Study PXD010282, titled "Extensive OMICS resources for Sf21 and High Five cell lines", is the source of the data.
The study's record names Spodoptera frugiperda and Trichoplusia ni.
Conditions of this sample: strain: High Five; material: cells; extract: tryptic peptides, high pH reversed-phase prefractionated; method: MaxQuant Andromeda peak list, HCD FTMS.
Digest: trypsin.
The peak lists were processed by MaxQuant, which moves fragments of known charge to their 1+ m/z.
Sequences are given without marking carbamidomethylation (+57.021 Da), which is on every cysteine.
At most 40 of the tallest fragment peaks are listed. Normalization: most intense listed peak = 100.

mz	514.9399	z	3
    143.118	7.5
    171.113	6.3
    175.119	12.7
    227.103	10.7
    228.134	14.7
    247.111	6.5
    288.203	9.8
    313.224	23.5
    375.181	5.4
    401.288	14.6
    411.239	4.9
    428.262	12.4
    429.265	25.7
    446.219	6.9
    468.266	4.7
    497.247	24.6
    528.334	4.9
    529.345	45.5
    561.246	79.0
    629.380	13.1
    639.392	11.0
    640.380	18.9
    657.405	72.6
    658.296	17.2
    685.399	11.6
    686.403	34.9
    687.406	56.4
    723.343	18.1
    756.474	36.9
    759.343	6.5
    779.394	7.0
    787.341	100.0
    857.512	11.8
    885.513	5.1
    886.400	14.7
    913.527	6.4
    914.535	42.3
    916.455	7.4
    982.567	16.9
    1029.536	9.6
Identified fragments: y1 at 175.119, y2 at 288.203, y3 at 401.288, y4 at 529.345, y5 at 657.405, y6 at 756.474, y7 at 885.513, y8 at 982.567, b3 at 375.181, b4 at 446.219, b5 at 561.246, b6 at 658.296, b7 at 787.341, y5-NH3 at 640.380, b5-CH4SO at 497.247, b7-CH4SO at 723.343, a7 at 759.343, int. PE at 227.103, int. VQ at 228.134
Best candidate: RAM[+15.9949]ADPEVQQILR - high, 99%
Chemical formula: C64H111N21O21S | Theoretical neutral mass: 1541.7984 Da | Explained intensity: 62% | Cleavages seen: 10 of 12 | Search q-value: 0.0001 | Neutral mass: 1541.798 Da